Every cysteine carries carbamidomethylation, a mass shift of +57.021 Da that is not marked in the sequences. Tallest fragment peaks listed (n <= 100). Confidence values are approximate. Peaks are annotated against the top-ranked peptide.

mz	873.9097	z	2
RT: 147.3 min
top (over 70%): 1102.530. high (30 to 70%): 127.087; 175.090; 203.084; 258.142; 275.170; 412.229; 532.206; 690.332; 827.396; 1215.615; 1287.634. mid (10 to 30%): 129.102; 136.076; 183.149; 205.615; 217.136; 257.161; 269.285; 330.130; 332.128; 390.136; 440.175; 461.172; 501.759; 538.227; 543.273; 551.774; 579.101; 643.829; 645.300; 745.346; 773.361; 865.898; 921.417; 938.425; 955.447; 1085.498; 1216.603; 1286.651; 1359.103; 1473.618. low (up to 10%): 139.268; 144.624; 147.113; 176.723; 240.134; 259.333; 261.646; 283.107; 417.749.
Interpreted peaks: 147.113 y1, 275.170 y2, 412.229 y3, 543.273 y4, 690.332 y5, 827.396 y6, 955.447 y7, 1102.530 y8, 551.774 y8++, 1215.615 y9, 1286.651 y10, 643.829 y10++, 203.084 b2, 332.128 b3, 461.172 b4, 532.206 b5, 645.300 b6, 129.102 y1-H2O, 257.161 y2-H2O, 258.142 y2-NH3, 938.425 y7-NH3, 1085.498 y8-NH3, 175.090 a2, 330.130 internal EEA, 390.136 internal MEE
Best candidate: AMEEALFQHFMHQK
Est. probability: 99%
PTMs: none
Calculated monoisotopic mass: 1745.8018 Da
Precursor mass error: +1.8 ppm
Bond coverage: 12 of 13
Species: Homo sapiens
Stretches of unproven order: A1-M2

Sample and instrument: Sample origin: Homo sapiens. Sample details: material: peripheral blood mononuclear cell nuclear extract; treatment: none (nuclear proteome); extract: nuclear extract, FASP digest; method: label-free, SAX fractionation; fraction: SAX pH 5. The proteins underwent trypsin digestion. Acquired with HCD fragmentation.